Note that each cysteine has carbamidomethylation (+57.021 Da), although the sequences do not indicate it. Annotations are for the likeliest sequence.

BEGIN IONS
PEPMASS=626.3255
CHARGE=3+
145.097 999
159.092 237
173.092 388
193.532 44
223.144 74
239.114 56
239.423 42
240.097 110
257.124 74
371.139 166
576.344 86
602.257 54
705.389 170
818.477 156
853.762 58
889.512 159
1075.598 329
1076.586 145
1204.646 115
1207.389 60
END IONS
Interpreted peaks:
a2 145.097
imm(W) 159.092
b2 173.092
int(QQ) 257.124
y5 576.344
y6 705.389
y7 818.477
y8 889.512
y9 1075.598
y10 1204.646
ID: TAQQMLEWALEKFGPK, 90%
Mods: none
Formula: C86H133N21O24S
Calculated monoisotopic mass: 1875.9553 Da
Precursor mass error: -0.3 ppm
Matched intensity: 77%
Bonds covered: 7 of 15
Organism: Nitrososphaera viennensis
Observed mass: 1875.955 Da

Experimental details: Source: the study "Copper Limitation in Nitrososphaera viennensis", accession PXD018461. The sample originates from Nitrososphaera viennensis EN76. The sample: strain: EN76; material: cells; treatment: copper limitation (TETA chelator); time: 13 days; extract: TRIzol protein extract. Digested with trypsin. Data were collected on Q Exactive Plus. Processing: isotope clusters collapsed and converted to charge 1; other peaks left as measured.